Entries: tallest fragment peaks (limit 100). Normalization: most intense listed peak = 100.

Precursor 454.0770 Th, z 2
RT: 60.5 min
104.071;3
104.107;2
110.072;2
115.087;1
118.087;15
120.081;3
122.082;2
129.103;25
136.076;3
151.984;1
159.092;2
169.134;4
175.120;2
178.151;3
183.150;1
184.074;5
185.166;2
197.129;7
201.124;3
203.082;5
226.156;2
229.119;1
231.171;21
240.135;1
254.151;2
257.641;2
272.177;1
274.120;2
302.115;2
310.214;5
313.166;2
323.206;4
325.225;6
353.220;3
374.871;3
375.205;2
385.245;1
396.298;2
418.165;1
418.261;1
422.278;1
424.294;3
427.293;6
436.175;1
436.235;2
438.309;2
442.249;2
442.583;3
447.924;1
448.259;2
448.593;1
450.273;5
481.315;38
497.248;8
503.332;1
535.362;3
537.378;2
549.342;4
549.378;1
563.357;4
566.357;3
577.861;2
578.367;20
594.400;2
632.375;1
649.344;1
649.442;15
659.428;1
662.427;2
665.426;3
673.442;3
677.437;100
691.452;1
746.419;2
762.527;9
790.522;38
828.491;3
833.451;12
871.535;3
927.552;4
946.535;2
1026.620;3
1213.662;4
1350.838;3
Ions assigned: none
Call: unidentified

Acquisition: Species sampled: Homo sapiens. Proteolytic digestion was not part of the sample preparation. Mass spectrometer: Orbitrap Fusion Lumos.